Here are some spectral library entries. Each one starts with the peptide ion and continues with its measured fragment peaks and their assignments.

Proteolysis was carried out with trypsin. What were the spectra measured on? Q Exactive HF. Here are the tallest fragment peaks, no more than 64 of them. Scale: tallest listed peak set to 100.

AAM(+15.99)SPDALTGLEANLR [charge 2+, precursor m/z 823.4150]
115.087	3	a2+
120.081	24	?
129.102	10	?
136.076	10	?
143.082	9	b2+
167.081	4	?
169.134	4	?
171.077	4	?
175.119	18	y1+
180.102	15	?
197.129	5	?
201.087	3	internal-EA
201.124	18	?
207.080	4	internal-M(+15.99)S-CO
213.087	7	internal-PD
214.450	6	?
214.463	11	?
219.079	3	internal-AM(+15.99)
226.118	11	b3-CH4SO+
229.118	3	?
235.075	18	internal-M(+15.99)S
261.127	5	?
284.124	13	internal-PDA
288.202	8	y2+
290.117	28	b3+
303.214	3	?
306.112	5	internal-AM(+15.99)S
313.151	3	b4-CH4SO+
332.128	14	internal-M(+15.99)SP
334.106	10	?
359.141	7	b4-H2O+
362.203	4	?
377.148	13	b4+
397.208	4	internal-PDAL
402.245	4	y3+
433.241	5	?
473.283	15	y4+
556.319	3	?
575.742	3	?
602.325	19	y5+
635.344	13	y12++
642.252	4	b7-H2O+
661.348	4	?
715.410	4	y6+
717.385	4	?
748.384	9	?
755.335	3	b8-H2O+
769.895	3	?
772.430	47	y7+
818.321	4	?
873.478	74	y8+
911.445	8	?
986.566	32	y9+
1022.417	3	?
1057.601	25	y10+
1058.511	10	?
1058.618	4	?
1103.540	4	?
1150.470	10	?
1172.632	15	y11+
1173.618	4	?
1251.670	3	y12-H2O+
1269.680	100	y12+
1356.711	50	y13+
Conf.: 0.99

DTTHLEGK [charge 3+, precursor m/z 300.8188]
102.055	5	Imm-E
110.072	36	Imm-H
111.055	5	?
120.081	30	?
126.055	15	?
129.066	5	?
129.097	5	?
129.102	100	y1-H2O+
130.086	45	y1-NH3+
143.118	6	?
144.065	66	?
147.113	40	y1+
153.065	5	?
158.092	6	?
167.093	7	y3++
171.076	6	?
175.107	6	?
175.119	35	?
186.124	23	y2-H2O+
187.108	10	y2-NH3+
189.087	30	a2+
195.087	15	?
197.128	4	?
204.134	84	y2+
211.119	7	internal-TH-CO
216.229	6	?
221.103	5	internal-TH-H2O
222.087	6	?
223.155	6	internal-HL-CO
239.114	35	internal-TH
243.133	5	internal-LE
246.181	10	?
251.129	12	?
251.150	12	internal-HL
259.473	5	?
262.669	7	?
265.093	6	?
268.139	5	?
272.171	14	?
283.049	5	?
291.684	4	?
292.163	57	y5++
292.182	5	?
303.055	5	?
303.334	6	?
304.161	4	?
315.165	48	y3-H2O+
321.706	5	?
325.666	12	?
333.176	23	y3+
340.162	6	internal-TTH
342.687	42	y6++
343.233	12	?
347.679	15	?
350.146	6	?
352.196	9	internal-THL
362.181	6	internal-HLE-H2O
378.140	5	?
380.194	6	internal-HLE
387.199	4	?
388.200	6	?
446.260	45	y4+
499.297	12	?
583.318	16	y5+
Conf.: 0.99

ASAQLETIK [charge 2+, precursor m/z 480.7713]
101.071	30	Imm-Q
102.055	26	Imm-E
110.071	29	?
112.087	11	?
120.081	51	?
129.102	65	y1-H2O+
130.050	16	?
130.086	44	y1-NH3+
131.081	70	a2+
136.075	65	?
141.066	26	b2-H2O+
143.118	48	?
147.113	100	y1+
155.081	21	?
159.076	92	b2+
167.081	22	?
171.076	10	?
171.113	32	?
173.092	38	?
173.128	19	?
175.071	21	?
175.119	82	?
181.133	22	?
183.076	9	?
189.087	19	?
197.128	10	?
200.103	30	?
200.139	9	?
201.123	38	?
209.128	35	?
212.102	42	b3-H2O+
214.622	9	?
214.634	18	?
215.139	34	?
217.081	10	?
228.134	9	?
229.118	17	?
248.160	15	?
260.087	21	?
260.196	17	y2+
287.134	16	internal-SAQ
310.175	42	?
319.172	10	?
357.212	34	y6-H2O++
361.243	37	y3+
406.704	18	?
418.203	23	?
466.267	10	?
490.287	32	y4+
531.287	35	?
603.370	88	y5+
629.326	21	?
636.301	20	?
644.371	10	?
675.341	29	?
714.404	38	y6-NH3+
717.379	26	?
731.422	43	y6+
761.377	29	?
802.466	67	y7+
812.401	20	?
846.426	21	?
889.494	21	y8+
899.432	21	?
Conf.: 0.99

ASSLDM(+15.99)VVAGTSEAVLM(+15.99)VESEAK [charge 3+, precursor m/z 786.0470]
102.055	12	Imm-E
103.400	6	?
120.081	33	?
128.173	7	?
129.102	22	y1-H2O+
131.081	8	a2+
136.076	22	?
147.113	24	y1+
157.061	7	?
159.077	9	b2+
169.133	8	?
171.113	9	internal-VA
173.129	9	?
175.119	10	?
180.102	6	?
183.149	7	?
185.165	11	internal-VL-CO
187.071	7	?
197.128	7	?
199.071	21	internal-SE-H2O
201.123	21	y2-NH3+
206.539	6	?
210.087	8	?
212.103	7	?
213.160	10	internal-VL
217.082	24	internal-SE
218.150	30	y2+
219.184	6	?
228.097	34	b3-H2O+
229.118	6	internal-LD
229.154	8	?
242.150	8	?
244.092	10	?
261.126	11	internal-LM(+15.99)
288.119	11	internal-SEA
329.182	9	y3-H2O+
376.154	6	internal-LDM(+15.99)
428.178	10	?
434.224	36	y4+
446.187	10	?
461.730	13	y8++
489.236	8	internal-LM(+15.99)VE
516.248	8	?
545.257	27	y5-H2O+
550.258	33	?
563.267	39	y5+
583.323	8	?
662.336	61	y6+
720.323	12	b7+
729.360	7	?
745.370	28	y7-CH4SO+
809.370	78	y7+
819.384	37	b8+
858.456	60	y8-CH4SO+
872.418	12	b9-H2O+
890.426	23	b9+
922.455	100	y8+
957.520	28	y9-CH4SO+
1021.526	52	y9+
1028.565	9	y10-CH4SO+
1092.555	25	y10+
1221.589	11	y11+
Conf.: 0.99

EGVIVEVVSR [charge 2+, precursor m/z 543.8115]
102.055	9	a1+
112.087	11	Imm-R-NH3
115.086	7	?
116.070	7	?
120.081	47	?
129.065	8	?
129.102	29	?
130.086	8	?
136.075	18	?
141.065	12	?
143.117	12	?
147.112	15	?
157.133	25	?
158.092	9	y1-NH3+
159.076	7	a2+
169.060	8	b2-H2O+
169.133	8	?
171.112	20	?
173.128	9	?
175.118	66	y1+
185.127	20	?
185.164	29	?
187.071	49	b2+
197.128	12	?
199.180	15	?
200.139	15	?
201.122	16	?
213.159	20	?
214.117	8	?
215.138	32	?
227.174	14	?
228.133	9	?
229.117	13	?
240.133	25	?
242.149	63	?
243.132	12	?
244.165	9	?
249.122	8	?
256.164	8	?
258.143	11	a3+
262.150	9	y2+
268.128	10	b3-H2O+
272.170	8	?
286.138	32	b3+
288.202	12	?
327.237	17	?
341.217	15	?
353.216	18	?
355.232	36	?
361.217	10	y3+
381.211	14	b4-H2O+
454.299	8	?
460.285	32	y4+
584.312	9	?
585.817	14	?
589.327	77	y5+
617.359	10	?
688.396	100	y6+
712.432	22	?
718.420	8	?
732.385	31	?
801.480	58	y7+
845.464	13	?
859.461	9	?
Conf.: 0.99